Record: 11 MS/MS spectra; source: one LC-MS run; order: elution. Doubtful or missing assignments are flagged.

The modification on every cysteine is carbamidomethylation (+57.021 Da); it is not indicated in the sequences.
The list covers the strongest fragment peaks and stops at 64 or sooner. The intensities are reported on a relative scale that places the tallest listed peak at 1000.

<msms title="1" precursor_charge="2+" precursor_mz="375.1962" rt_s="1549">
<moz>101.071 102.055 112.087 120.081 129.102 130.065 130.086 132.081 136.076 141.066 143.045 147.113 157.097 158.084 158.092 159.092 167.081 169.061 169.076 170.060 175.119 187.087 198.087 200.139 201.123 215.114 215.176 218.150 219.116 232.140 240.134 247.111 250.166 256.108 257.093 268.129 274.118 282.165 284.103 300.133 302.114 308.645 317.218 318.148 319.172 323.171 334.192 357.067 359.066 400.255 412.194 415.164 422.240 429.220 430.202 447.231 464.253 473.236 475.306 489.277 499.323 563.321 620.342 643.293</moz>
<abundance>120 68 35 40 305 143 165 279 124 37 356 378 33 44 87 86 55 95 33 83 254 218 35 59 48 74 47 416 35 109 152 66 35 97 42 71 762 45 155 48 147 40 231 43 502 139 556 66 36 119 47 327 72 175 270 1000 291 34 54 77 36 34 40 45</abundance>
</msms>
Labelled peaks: 102.06 = a1+ | 129.10 = y1-H2O+ | 130.09 = y1-NH3+ | 147.11 = y1+ | 169.06 = b2-H2O+ | 200.14 = y2-H2O+ | 201.12 = y2-NH3+ | 218.15 = y2+ | 250.17 = y5-CH4SO++ | 268.13 = b3-H2O+ | 282.17 = y5++ | 317.22 = y3+ | 318.15 = M[Oxidation]VA internal | 400.26 = y4-CH4SO+ | 415.16 = b4-H2O+ | 447.23 = y4-NH3+ | 464.25 = y4+ | 499.32 = y5-CH4SO+ | 563.32 = y5+ | 620.34 = y6+
Proposed sequence: EGVM[Oxidation]VAK
ID confidence: near certain
Error: -1.4 ppm
Share of listed intensity explained: 39%
Neutral mass: 748.378 Da

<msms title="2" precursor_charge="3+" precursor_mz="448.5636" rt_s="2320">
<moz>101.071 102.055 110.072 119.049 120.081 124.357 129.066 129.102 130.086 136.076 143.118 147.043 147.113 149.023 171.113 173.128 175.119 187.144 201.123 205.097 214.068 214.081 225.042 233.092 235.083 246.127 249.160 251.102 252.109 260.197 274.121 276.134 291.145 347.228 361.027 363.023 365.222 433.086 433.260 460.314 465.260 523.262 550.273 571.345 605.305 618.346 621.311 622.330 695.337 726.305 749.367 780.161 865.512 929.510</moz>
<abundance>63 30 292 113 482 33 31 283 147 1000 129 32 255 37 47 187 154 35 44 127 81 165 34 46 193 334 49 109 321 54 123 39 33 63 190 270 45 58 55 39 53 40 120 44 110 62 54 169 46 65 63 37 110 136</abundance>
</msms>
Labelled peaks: 101.07 = imm. Q | 110.07 = imm. H | 129.10 = y1-H2O+ | 130.09 = y1-NH3+ | 136.08 = imm. Y | 147.11 = y1+ | 260.20 = y2+ | 347.23 = y3+ | 433.26 = y8-CH4SO++ | 460.31 = y4+ | 465.26 = y8++ | 571.35 = y5-NH3+ | 865.51 = y8-CH4SO+ | 929.51 = y8+
Proposed sequence: YNHPPM[Oxidation]QLSLK
ID confidence: near certain
Error: -1.0 ppm
Share of listed intensity explained: 37%
Protein: DENN domain-containing protein 2B (Dennd2b, Q924W7)
Neutral mass: 1342.669 Da

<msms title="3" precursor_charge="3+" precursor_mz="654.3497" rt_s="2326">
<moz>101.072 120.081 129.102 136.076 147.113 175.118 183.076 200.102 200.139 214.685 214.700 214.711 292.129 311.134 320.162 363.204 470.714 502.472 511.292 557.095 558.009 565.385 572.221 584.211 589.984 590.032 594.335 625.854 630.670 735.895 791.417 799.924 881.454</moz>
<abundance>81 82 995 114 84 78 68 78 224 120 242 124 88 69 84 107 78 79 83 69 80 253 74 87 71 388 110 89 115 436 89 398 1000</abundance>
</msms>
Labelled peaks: 101.07 = imm. Q | 136.08 = imm. Y | 175.12 = y1+ | 200.14 = b2+ | 292.13 = YQ internal | 363.20 = b3+ | 625.85 = y12++ | 630.67 = y17+++ | 735.90 = y14++ | 791.42 = y15-NH3++ | 799.92 = y15++ | 881.45 = b8+
Proposed sequence: AKYQYGGLNSGRPVTPPR
ID confidence: very likely
Error: -0.3 ppm
Share of listed intensity explained: 46%
Protein: Serine/threonine-protein phosphatase PP1-beta catalytic subunit (Ppp1cb, P62141)
Neutral mass: 1960.027 Da

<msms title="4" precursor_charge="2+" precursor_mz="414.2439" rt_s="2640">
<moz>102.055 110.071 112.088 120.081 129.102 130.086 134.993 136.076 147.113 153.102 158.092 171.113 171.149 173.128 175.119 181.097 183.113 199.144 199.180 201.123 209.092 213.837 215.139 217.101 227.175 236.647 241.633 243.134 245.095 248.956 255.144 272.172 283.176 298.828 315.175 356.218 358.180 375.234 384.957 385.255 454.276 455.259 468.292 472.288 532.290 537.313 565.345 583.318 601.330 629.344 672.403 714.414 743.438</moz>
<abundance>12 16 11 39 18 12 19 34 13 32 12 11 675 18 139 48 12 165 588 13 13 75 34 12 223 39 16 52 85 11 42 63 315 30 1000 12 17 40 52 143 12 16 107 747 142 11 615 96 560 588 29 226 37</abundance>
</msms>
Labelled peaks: 112.09 = imm. R-NH3 | 158.09 = y1-NH3+ | 171.15 = a2+ | 175.12 = y1+ | 199.14 = b2+ | 217.10 = PM[Oxidation]-CO internal | 245.10 = PM[Oxidation] internal | 255.14 = y2-NH3+ | 272.17 = y2+ | 283.18 = y5-CH4SO++ | 315.18 = y5++ | 358.18 = PM[Oxidation]L internal | 385.26 = y3+ | 468.29 = y4-CH4SO+ | 532.29 = y4+ | 565.35 = y5-CH4SO+ | 629.34 = y5+
Proposed sequence: VVPM[Oxidation]LPR
ID confidence: near certain
Error: -0.3 ppm
Share of listed intensity explained: 56%
Protein: DIS3-like exonuclease 2 (Dis3l2, Q8CI75)
Neutral mass: 826.473 Da

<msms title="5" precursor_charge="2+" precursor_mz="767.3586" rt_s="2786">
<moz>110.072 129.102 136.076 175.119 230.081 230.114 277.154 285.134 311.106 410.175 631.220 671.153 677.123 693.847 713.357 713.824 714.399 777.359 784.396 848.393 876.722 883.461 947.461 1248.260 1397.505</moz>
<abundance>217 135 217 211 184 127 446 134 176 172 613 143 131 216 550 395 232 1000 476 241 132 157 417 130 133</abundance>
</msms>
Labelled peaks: 136.08 = imm. Y | 175.12 = y1+ | 277.15 = b2+ | 410.18 = YM[Oxidation]V internal | 713.36 = y7-CH4SO+ | 777.36 = y7+ | 784.40 = y8-CH4SO+ | 848.39 = y8+ | 883.46 = y9-CH4SO+ | 947.46 = y9+
Proposed sequence: LYYM[Oxidation]VAPSAEAM[Oxidation]R
ID confidence: very likely
Error: +1.5 ppm
Share of listed intensity explained: 56%
Protein: Pleckstrin homology-like domain family B member 1 (Phldb1, Q6PDH0)
Neutral mass: 1532.703 Da

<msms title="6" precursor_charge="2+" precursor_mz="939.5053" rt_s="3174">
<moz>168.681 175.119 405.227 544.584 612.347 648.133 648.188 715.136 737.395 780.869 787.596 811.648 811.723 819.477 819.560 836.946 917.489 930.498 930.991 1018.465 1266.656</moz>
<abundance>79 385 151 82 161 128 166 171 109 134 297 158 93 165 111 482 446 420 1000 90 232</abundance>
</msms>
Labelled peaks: 175.12 = y1+ | 405.23 = y3+ | 612.35 = b6+ | 737.40 = b14++ | 836.95 = y15-NH3++ | 930.50 = parent-H2O++ | 930.99 = parent-NH3++ | 1266.66 = y11+
Proposed sequence: STPGLRPQHLSGLEMVR
ID confidence: toss-up
Neutral mass: 1876.996 Da

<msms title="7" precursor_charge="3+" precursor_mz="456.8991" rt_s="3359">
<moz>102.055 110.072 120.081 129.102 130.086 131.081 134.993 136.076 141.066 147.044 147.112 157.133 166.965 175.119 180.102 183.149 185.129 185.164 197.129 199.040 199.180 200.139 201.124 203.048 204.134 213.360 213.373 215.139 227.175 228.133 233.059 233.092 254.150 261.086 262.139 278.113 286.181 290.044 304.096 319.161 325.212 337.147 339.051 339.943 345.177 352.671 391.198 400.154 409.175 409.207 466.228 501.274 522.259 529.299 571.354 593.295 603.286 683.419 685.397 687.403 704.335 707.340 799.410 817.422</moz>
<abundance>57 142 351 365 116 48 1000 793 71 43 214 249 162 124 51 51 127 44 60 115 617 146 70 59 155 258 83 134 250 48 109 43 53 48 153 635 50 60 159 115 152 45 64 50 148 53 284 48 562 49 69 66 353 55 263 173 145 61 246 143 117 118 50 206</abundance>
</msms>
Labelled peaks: 129.10 = y1-H2O+ | 130.09 = y1-NH3+ | 136.08 = imm. Y | 147.11 = y1+ | 261.09 = b2-NH3+ | 262.14 = y2+ | 278.11 = b2+ | 345.18 = y3-CH4SO+ | 391.20 = b3+ | 409.18 = y3+ | 522.26 = y4+ | 529.30 = y5-CH4SO+ | 593.30 = y5+ | 707.34 = y6+
Proposed sequence: YNILGTNAIM[Oxidation]DK
ID confidence: near certain
Error: -0.0 ppm
Share of listed intensity explained: 37%
Protein: Heterogeneous nuclear ribonucleoprotein U-like protein 1 (Hnrnpul1, Q8VDM6)
Neutral mass: 1367.675 Da

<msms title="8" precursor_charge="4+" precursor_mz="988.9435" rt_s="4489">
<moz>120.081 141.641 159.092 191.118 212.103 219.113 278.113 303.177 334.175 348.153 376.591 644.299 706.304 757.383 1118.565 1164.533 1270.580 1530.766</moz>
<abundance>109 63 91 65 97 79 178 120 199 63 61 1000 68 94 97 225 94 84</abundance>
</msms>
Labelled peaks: 120.08 = imm. F | 159.09 = imm. W | 191.12 = a2+ | 212.10 = PGG internal | 219.11 = b2+ | 303.18 = y2+ | 348.15 = b3+ | 644.30 = y5+ | 706.30 = b6+ | 757.38 = y6+
Proposed sequence: AFEETQIDIPGGGSHGGSSM[Oxidation]SLWEVM[Oxidation]QSNMIPEDQR
ID confidence: long shot
Close rivals: AFEETQIDIPGGGSHGGSSMSLWEVM[Oxidation]QSNM[Oxidation]IPEDQR, long shot; AFEETQIDIPGGGSHGGSSM[Oxidation]SLWEVMQSNM[Oxidation]IPEDQR, long shot
These differ only in where the modification sits.
Neutral mass: 3951.745 Da

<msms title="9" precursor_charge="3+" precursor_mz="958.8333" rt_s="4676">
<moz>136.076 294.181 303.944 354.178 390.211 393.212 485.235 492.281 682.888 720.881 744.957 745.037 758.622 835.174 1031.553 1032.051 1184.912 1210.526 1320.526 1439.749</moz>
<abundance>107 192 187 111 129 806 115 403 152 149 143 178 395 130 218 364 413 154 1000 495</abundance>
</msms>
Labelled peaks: 294.18 = a3+ | 354.18 = PQQ internal | 390.21 = y4+ | 393.21 = b4+ | 492.28 = b5+ | 1031.55 = y20++ | 1032.05 = y20++ iso1 | 1439.75 = y14+
Proposed sequence: [Gln->pyro-Glu]-QPIAVSSM[Oxidation]PQQIGVPTSSLTQVVHSAGR
ID confidence: toss-up
Neutral mass: 2873.478 Da

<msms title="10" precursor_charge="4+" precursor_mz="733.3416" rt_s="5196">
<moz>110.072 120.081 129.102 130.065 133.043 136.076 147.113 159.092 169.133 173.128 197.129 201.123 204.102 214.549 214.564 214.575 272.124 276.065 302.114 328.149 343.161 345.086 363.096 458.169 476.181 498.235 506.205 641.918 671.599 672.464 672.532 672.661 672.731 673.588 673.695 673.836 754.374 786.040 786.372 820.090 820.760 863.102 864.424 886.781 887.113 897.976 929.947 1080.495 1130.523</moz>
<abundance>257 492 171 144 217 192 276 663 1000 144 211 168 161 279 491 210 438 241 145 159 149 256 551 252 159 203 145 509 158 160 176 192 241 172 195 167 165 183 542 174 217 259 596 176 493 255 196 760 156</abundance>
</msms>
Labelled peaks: 110.07 = imm. H | 120.08 = imm. F | 129.10 = y1-H2O+ | 133.04 = a1+ | 136.08 = imm. Y | 147.11 = y1+ | 159.09 = imm. W | 276.07 = b2+ | 345.09 = b3-H2O+ | 363.10 = b3+ | 458.17 = b4-H2O+ | 476.18 = b4+ | 498.24 = PVWD internal | 673.84 = y11-H2O++ | 786.04 = y19+++ | 864.42 = y14++ | 929.95 = y15++ | 1080.50 = y17++
Proposed sequence: CDSLVPVWDMPEHTDYHFALELQK
ID confidence: very likely
Error: -1.4 ppm
Share of listed intensity explained: 42%
Protein: DNA polymerase eta (Polh, Q9JJN0)
Neutral mass: 2929.337 Da

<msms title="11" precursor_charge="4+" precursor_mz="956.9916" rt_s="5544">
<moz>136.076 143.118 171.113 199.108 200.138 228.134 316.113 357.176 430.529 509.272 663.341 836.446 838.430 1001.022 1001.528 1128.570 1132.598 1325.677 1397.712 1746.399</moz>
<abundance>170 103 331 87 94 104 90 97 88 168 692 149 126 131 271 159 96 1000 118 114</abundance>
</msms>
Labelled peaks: 136.08 = imm. Y | 143.12 = a2+ | 171.11 = b2+ | 199.11 = PT internal | 200.14 = y2-H2O+ | 228.13 = NL internal | 316.11 = EEG internal | 357.18 = b4+ | 509.27 = y4+ | 663.34 = y11++ | 836.45 = y7+ | 1001.02 = b19++ | 1001.53 = b10-NH3+ | 1132.60 = b11+ | 1325.68 = y11+ | 1397.71 = b14-NH3+
Proposed sequence: VAADTFTALKNPNAM[Oxidation]LVNLEEGLAPTYQDVLYQAK
ID confidence: toss-up
Neutral mass: 3823.937 Da

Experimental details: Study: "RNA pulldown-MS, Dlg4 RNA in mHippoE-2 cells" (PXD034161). In terms of species, the sample is from Mus musculus. The study seeks RNA-binding proteins that prefer m6A-modified RNA, using a biotinylated RNA bait from a known m6A site in the Dlg4 (PSD-95) mRNA 3'-UTR. Lysates of a mouse hippocampal cell line were pulled down with m6A-RNA, unmodified A-RNA or no RNA, and the eluates were compared by proteomics. The sample: strain: mHippoE-2; material: hippocampal cell line lysate; extract: RNA pulldown, streptavidin-agarose, biotin elution. The digestion used trypsin. Instrument | Q Exactive HF.